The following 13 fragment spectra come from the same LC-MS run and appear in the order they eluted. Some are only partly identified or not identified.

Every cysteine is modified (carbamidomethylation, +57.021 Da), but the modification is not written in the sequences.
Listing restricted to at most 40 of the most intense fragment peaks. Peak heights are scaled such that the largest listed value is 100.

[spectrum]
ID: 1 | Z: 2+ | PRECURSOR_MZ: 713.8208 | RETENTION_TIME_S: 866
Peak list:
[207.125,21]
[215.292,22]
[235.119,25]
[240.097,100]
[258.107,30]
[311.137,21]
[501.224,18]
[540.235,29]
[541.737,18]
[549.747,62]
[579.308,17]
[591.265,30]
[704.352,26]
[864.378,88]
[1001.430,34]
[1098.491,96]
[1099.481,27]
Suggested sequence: EQAPHCICANGR[Methyl]
Certainty: probable, 85%
Alternatives: -
Calculated monoisotopic mass: 1425.6242 Da; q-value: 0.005; From protein: Alpha-2-macroglobulin (A2M, P01023); Residues the ladder does not order: E1-Q2, C8-R12
Peak assignments: 207.13 internal PH-CO, 235.12 internal PH, 240.10 b2-H2O, 258.11 b2, 311.14 b3-H2O, 501.22 y8(2+), 549.75 y9(2+), 591.27 y5, 704.35 y6, 864.38 y7, 1001.43 y8, 1098.49 y9

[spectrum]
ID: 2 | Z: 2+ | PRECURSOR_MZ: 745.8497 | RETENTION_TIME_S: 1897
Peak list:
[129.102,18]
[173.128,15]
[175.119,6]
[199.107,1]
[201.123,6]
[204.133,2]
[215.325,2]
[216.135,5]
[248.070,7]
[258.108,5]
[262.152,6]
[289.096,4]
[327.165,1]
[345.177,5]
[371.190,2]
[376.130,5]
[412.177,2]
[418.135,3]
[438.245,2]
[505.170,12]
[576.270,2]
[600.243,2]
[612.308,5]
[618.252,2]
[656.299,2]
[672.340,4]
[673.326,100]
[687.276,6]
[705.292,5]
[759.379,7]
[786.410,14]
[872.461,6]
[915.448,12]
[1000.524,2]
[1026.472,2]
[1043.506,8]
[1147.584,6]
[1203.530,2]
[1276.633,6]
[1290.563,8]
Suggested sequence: SISCQEIPGQQ[Deamidated]SR
Certainty: uncertain, 60%
Alternatives: SISCQEIPGQ[Deamidated]QSR (uncertain, 40%)
Localization is not certain.
From protein: Properdin (CFP, P27918)
Peak assignments, taking the likeliest candidate: 173.13 a2, 175.12 y1, 201.12 b2, 248.07 internal SC, 258.11 internal QE, 262.15 y2, 289.10 internal CQ, 371.19 internal QEI, 376.13 internal SCQ, 418.14 internal CQE, 505.17 internal SCQE, 576.27 y5, 656.30 y6-NH3, 673.33 y6, 687.28 b6-H2O, 705.29 b6, 786.41 y7, 915.45 y8, 1026.47 y9-NH3, 1043.51 y9, 1203.53 y10, 1290.56 y11

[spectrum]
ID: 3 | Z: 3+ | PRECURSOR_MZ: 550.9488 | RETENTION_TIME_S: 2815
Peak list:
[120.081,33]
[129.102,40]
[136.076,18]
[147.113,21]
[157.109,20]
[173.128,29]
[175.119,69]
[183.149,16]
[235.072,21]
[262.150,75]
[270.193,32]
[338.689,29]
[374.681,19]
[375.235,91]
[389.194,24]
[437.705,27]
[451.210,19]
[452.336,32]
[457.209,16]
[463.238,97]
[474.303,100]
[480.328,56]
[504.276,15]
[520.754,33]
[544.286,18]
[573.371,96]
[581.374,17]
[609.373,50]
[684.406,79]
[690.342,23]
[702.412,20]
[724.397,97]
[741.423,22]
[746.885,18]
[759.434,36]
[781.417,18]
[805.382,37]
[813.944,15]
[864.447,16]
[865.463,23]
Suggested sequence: RIPIEDGSGEVVLSR + an aluminium ion in place of three protons (+23.958 Da) (site open)
Certainty: probable, 90%
Alternatives: -
From protein: Complement C3 (C3, P01024)
Peak assignments: 157.11 y1-H2O, 175.12 y1, 262.15 y2, 270.19 b2, 374.68 b6(2+), 375.24 y3, 437.71 b8-H2O(2+), 452.34 a4, 474.30 y4, 480.33 b4, 573.37 y5, 684.41 y6-H2O, 702.41 y6, 741.42 y7-H2O, 759.43 y7, 805.38 b7

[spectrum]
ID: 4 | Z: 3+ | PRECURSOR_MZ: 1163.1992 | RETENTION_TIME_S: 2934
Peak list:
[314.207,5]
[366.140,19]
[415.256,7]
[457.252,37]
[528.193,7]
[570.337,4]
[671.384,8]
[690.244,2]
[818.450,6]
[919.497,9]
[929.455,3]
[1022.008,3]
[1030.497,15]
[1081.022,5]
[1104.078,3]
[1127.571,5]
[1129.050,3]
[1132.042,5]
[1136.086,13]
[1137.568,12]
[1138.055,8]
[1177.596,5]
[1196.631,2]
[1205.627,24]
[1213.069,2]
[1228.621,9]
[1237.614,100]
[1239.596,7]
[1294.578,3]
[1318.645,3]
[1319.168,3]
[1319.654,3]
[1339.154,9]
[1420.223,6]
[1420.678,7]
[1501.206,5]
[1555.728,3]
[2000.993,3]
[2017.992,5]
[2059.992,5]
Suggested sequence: QDFDYTN[Deamidated]EYRLTITALGEKLNDYWNEM[Oxidation]K
Certainty: outside chance, 15%
Alternatives: QDFDYTNEYRLTITALGEKLNDYWN[Deamidated]EM[Oxidation]K (outside chance, 10%); QDFDYTNEYRLTITALGEKLN[Deamidated]DYWNEM[Oxidation]K (outside chance, 10%); QDFDYTNEYRLTITALGEKLNDYWNEM[Oxidation]K as its M+1 isotope (outside chance, 5%)
The 1 Da shift has two readings: isotope or deamidation.
Peak assignments, taking the likeliest candidate: 1205.63 y20-CH4SO(2+), 1228.62 y20-H2O(2+), 1237.61 y20(2+)

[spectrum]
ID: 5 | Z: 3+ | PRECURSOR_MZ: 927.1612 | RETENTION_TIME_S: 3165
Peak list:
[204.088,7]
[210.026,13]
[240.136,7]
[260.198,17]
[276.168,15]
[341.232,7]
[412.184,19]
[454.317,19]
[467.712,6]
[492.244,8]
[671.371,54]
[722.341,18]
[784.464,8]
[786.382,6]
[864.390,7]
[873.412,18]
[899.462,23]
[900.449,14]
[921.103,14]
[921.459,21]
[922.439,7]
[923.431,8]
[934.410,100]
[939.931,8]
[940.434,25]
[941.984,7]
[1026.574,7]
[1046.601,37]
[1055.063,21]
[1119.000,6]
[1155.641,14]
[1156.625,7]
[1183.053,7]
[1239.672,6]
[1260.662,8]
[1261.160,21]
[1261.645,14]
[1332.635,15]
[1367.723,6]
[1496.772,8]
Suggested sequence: ALRLPPTTTCQQQ[Deamidated]KEELLPAQDIK
Certainty: favoured, 80%
Alternatives: ALRLPPTTTCQQ[Deamidated]QKEELLPAQDIK (outside chance, 10%)
Localization is not certain.
From protein: Complement factor B (CFB, P00751)
Peak assignments, taking the likeliest candidate: 260.20 y2, 341.23 b3, 412.18 internal PAQD, 454.32 b4, 671.37 y6, 784.46 y7, 941.98 b16(2+), 1026.57 y9, 1055.06 b18(2+), 1155.64 y10, 1239.67 b11, 1260.66 b22(2+), 1261.16 b22(2+) M+1, 1367.72 b12, 1496.77 b13

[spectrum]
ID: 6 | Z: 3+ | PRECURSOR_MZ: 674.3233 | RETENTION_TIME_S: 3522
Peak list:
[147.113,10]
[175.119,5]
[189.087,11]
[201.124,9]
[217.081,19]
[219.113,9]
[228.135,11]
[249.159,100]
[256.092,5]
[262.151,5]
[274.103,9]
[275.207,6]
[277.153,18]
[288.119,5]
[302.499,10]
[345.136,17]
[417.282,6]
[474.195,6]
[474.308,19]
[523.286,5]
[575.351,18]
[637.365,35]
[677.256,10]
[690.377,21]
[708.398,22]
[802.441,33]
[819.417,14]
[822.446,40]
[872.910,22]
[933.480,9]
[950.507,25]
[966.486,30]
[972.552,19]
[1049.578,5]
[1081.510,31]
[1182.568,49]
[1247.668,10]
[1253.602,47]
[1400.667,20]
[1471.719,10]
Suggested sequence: LYGSEAFATDFQ[Deamidated]DSAAAKK
Certainty: secure, 99%
Alternatives: -
Calculated monoisotopic mass: 2019.9426 Da; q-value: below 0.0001; From protein: Alpha-1-antichymotrypsin (SERPINA3, P01011); Residues the ladder does not order: L1-Y2, G3-E5, S14-A15
Peak assignments: 147.11 y1, 189.09 internal SE-CO, 217.08 internal SE, 219.11 internal AF, 249.16 a2, 256.09 internal GSE-H2O, 274.10 internal GSE, 275.21 y2, 277.15 b2, 288.12 internal SEA, 417.28 y4, 575.35 y6, 690.38 y7, 819.42 y8, 872.91 y17(2+), 966.49 y9, 1081.51 y10, 1182.57 y11, 1253.60 y12, 1400.67 y13, 1471.72 y14

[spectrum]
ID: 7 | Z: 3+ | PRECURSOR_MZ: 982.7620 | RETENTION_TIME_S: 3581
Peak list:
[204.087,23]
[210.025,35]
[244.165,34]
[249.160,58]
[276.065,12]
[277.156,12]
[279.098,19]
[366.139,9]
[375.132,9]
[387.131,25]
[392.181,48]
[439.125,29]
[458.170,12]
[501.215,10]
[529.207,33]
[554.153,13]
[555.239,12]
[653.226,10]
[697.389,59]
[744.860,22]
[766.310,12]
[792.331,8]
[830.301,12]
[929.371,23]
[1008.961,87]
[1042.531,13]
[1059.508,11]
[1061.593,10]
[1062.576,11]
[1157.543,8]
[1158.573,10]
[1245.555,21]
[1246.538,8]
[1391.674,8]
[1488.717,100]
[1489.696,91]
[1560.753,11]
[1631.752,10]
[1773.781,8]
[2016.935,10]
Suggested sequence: LYDYCDVPQ[Deamidated]CAAPSFDCGKPQVEPK as its M+1 isotope
Certainty: probable, 90%
Alternatives: -
Calculated monoisotopic mass: 2944.2718 Da; From protein: Plasminogen (PLG, P00747); Residues the ladder does not order: L1-Y2, C5-D6, P8-A12, S14-D16, C17-K19, P20-E23, P24-K25
Peak assignments: 244.17 y2, 249.16 a2, 276.07 internal CD, 277.16 b2, 279.10 internal YD, 375.13 internal CDV, 387.13 internal PQ[Deamidated]C, 392.18 b3, 439.13 internal DYC, 458.17 internal PQ[Deamidated]CA, 529.21 internal PQ[Deamidated]CAA, 554.15 internal DYCD, 555.24 b4, 697.39 y6, 744.86 y13(2+), 830.30 b6, 929.37 b7, 1008.96 y18(2+), 1042.53 y9, 1391.67 y12, 1488.72 y13, 1773.78 y16-NH3, 2016.94 y18

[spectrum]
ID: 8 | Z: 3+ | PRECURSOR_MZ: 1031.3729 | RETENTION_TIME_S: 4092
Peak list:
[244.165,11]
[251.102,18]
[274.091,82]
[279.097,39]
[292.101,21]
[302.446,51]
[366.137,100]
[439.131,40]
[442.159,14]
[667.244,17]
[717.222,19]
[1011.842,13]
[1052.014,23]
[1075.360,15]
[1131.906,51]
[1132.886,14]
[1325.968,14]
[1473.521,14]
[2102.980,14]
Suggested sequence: YDYCDILECEEECM[Oxidation]HCSGENYDGK
Certainty: uncertain, 40%
Alternatives: -
Peak assignments: 251.10 a2, 279.10 b2, 439.13 internal DYC, 442.16 b3, 717.22 b5, 1075.36 y17(2+), 1131.91 y18(2+), 1325.97 y21(2+), 1473.52 y12

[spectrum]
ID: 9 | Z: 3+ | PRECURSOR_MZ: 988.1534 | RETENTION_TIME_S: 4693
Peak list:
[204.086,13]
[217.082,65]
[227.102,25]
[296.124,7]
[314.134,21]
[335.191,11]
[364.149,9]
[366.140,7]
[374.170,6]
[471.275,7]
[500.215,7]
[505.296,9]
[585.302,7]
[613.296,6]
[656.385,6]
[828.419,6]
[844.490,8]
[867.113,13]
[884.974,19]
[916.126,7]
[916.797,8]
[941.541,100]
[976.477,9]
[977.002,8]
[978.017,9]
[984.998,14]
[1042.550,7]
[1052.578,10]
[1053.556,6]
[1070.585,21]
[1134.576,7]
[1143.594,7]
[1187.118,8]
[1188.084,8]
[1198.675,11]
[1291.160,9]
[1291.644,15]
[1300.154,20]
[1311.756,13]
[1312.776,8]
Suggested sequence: SEFPESW[Dioxidation]LWNVEDLKEPPKNGISTK
Certainty: favoured, 80%
Alternatives: SEFPESWLW[Dioxidation]NVEDLKEPPKNGISTK (outside chance, 10%)
Localization is not certain.
From protein: Complement C3 (C3, P01024)
Peak assignments, taking the likeliest candidate: 217.08 b2, 227.10 internal PE, 296.12 internal PES-H2O, 314.13 internal PES, 335.19 y3, 364.15 b3, 374.17 internal EFP, 471.28 y9(2+), 505.30 y5, 656.39 y12(2+), 844.49 y8, 884.97 y16(2+), 916.13 y23(3+), 941.54 y9, 978.02 y17(2+), 1052.58 y10-H2O, 1053.56 y10-NH3, 1070.59 y10, 1134.58 y19-H2O(2+), 1143.59 y19(2+), 1187.12 y20(2+), 1198.68 y11, 1291.16 y22-H2O(2+), 1291.64 y22-NH3(2+), 1300.15 y22(2+), 1311.76 y12

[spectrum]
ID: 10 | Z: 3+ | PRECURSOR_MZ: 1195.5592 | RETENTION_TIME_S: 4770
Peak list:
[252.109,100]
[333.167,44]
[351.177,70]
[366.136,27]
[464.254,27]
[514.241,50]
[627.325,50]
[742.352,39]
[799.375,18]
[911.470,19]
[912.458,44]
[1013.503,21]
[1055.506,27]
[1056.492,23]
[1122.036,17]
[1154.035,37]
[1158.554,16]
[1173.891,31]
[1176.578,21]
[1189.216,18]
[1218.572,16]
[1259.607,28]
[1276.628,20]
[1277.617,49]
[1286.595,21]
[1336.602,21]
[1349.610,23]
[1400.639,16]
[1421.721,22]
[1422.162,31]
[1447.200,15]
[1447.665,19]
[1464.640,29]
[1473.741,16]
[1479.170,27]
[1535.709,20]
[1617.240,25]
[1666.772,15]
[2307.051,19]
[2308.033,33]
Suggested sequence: HNVYIN[Deamidated]GITYTPVSSTN[Deamidated]EKDMYSFLEDM[Oxidation]GLK
Certainty: secure, 99%
Alternatives: -
Calculated monoisotopic mass: 3583.6375 Da; From protein: Alpha-2-macroglobulin (A2M, P01023); Residues the ladder does not order: H1-N2, P12-V13, S14-K19, S23-D27, M28-K31
Peak assignments: 252.11 b2, 333.17 b3-H2O, 351.18 b3, 464.25 y4, 514.24 b4, 627.33 b5, 742.35 b6, 799.38 b7, 912.46 b8, 1013.50 b9, 1055.51 y9, 1158.55 b10-H2O, 1176.58 b10, 1218.57 y10, 1259.61 b11-H2O, 1277.62 b11, 1349.61 y11, 1400.64 y12-CH4SO, 1422.16 y25(2+), 1464.64 y12, 1473.74 b13, 2308.03 y20

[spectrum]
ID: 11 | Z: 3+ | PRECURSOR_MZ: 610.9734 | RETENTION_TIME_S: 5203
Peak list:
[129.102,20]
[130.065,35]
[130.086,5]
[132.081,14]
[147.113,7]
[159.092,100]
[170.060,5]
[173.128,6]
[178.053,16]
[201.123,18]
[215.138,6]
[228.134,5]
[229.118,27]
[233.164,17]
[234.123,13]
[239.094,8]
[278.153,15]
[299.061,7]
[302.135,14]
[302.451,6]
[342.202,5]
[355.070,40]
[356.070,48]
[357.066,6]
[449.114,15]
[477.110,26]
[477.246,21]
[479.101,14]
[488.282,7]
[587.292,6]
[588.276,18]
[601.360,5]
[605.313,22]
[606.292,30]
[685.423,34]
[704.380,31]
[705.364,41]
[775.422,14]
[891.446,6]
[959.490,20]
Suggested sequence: LDLQEINNWVQ[Deamidated]AQMK
Certainty: uncertain, 60%
Alternatives: LDLQEIN[Deamidated]NWVQAQMK (outside chance, 10%); LDLQ[Deamidated]EINNWVQAQMK (outside chance, 10%); LDLQEINN[Deamidated]WVQAQMK (outside chance, 10%)
Localization is not certain.
From protein: Pigment epithelium-derived factor (SERPINF1, P36955)
Peak assignments, taking the likeliest candidate: 129.10 y1-H2O, 130.09 y1-NH3, 147.11 y1, 159.09 imm W, 201.12 a2, 229.12 b2, 278.15 y2, 342.20 b3, 477.25 y4, 606.29 y5, 705.36 y6, 891.45 y7

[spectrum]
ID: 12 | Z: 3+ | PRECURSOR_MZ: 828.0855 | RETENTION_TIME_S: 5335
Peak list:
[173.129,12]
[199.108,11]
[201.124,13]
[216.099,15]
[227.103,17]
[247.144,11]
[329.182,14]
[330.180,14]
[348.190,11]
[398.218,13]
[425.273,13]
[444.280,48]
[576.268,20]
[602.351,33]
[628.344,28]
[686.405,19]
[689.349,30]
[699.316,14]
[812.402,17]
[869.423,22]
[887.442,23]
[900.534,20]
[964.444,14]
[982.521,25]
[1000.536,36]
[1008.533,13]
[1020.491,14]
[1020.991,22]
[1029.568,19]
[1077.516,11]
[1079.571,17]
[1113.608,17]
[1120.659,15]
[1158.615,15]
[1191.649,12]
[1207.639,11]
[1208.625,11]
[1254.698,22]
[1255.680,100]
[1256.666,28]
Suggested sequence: LSQLQSENMLLRQQ[Deamidated]LDDAHNK
Certainty: outside chance, 20%
Alternatives: LSQLQ[Deamidated]SENMLLRQQLDDAHNK (outside chance, 20%); LSQLQSENMLLRQ[Deamidated]QLDDAHNK (outside chance, 20%); LSQLQSEN[Deamidated]MLLRQQLDDAHNK (outside chance, 15%)
Localization is not certain.
Peak assignments, taking the likeliest candidate: 173.13 a2, 201.12 b2, 329.18 b3, 398.22 y3, 699.32 y6, 812.40 y7, 1020.99 y17(2+), 1077.52 y18(2+)

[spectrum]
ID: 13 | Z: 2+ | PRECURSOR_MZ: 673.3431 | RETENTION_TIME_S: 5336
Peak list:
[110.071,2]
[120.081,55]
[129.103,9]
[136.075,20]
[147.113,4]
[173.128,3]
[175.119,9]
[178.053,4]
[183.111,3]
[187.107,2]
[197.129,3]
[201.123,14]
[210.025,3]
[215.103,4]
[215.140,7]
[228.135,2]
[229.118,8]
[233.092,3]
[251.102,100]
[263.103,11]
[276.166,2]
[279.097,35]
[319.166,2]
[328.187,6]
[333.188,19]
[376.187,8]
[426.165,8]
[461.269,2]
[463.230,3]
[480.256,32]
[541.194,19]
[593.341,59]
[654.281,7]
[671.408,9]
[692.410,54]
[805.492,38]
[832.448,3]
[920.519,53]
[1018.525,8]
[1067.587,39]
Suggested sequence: DYFDLVLFGTR
Certainty: secure, 99%
Alternatives: -
Calculated monoisotopic mass: 1344.6714 Da; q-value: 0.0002; From protein: Inter-alpha-trypsin inhibitor heavy chain H1 (ITIH1, P19827); Residues the ladder does not order: D1-Y2
Peak assignments: 120.08 imm F, 136.08 imm Y, 175.12 y1, 201.12 internal DL-CO, 229.12 internal DL, 251.10 a2, 263.10 internal FD, 276.17 y2, 279.10 b2, 328.19 internal DLV, 333.19 y3, 376.19 internal FDL, 426.17 b3, 463.23 y4-NH3, 480.26 y4, 541.19 b4, 593.34 y5, 654.28 b5, 692.41 y6, 805.49 y7, 920.52 y8, 1067.59 y9

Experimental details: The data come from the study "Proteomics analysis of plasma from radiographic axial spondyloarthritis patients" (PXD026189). Sample source (organism): Homo sapiens. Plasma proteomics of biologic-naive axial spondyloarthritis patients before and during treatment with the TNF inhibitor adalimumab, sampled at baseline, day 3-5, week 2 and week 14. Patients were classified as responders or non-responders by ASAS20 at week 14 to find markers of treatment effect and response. Experimental condition: material: depleted plasma; treatment: adalimumab; clinical group: axial spondyloarthritis, non-responder. Digestion was done with trypsin. Measurements were performed with Q Exactive HF as the instrument.